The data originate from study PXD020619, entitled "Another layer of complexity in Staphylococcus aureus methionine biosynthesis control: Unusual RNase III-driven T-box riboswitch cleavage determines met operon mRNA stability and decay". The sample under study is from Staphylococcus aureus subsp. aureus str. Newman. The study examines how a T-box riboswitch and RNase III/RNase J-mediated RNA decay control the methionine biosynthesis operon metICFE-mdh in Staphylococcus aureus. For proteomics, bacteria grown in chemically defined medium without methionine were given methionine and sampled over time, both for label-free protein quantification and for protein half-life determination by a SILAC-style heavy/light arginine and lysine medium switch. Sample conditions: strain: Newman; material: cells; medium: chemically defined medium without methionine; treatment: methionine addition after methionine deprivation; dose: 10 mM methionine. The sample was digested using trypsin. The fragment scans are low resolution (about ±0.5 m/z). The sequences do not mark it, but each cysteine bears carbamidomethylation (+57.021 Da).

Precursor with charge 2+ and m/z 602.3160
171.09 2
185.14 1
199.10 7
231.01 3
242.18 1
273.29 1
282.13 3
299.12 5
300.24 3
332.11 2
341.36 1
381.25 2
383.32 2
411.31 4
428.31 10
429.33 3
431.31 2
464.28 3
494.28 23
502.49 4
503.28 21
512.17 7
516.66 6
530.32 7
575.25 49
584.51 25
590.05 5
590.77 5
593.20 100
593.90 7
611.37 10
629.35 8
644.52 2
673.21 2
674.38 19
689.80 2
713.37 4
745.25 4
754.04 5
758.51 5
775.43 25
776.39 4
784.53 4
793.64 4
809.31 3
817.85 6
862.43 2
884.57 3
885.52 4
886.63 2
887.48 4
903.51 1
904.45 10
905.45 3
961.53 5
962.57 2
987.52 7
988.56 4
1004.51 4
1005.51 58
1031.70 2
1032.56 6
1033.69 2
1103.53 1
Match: VVTETVFENR(+10)
Certainty: 99%
Could also be: none in contention
Modifications: a heavy SILAC label on R10 | Formula: C46[13C]6H84N10[15N]4O18 | Theoretical neutral mass: 1202.6171 Da | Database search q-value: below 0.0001 | Protein match: UDP-N-acetylglucosamine 1-carboxyvinyltransferase 1 (murA1, Q931H5) | Species: Staphylococcus aureus | Observed mass: 1202.617 Da | Residues whose order the peaks leave open: none
Annotation:
* 185.14 = y1
* 299.12 = y2
* 428.31 = y3
* 575.25 = y4
* 674.38 = y5
* 775.43 = y6
* 904.45 = y7
* 1005.51 = y8
* 503.28 = y8^2
* 199.10 = b2
* 300.24 = b3
* 530.32 = b5
* 629.35 = b6
* 776.39 = b7
* 905.45 = b8
* 987.52 = y8-18
* 494.28 = y8-18^2
* 611.37 = b6-18
* 593.20 = precursor-18^2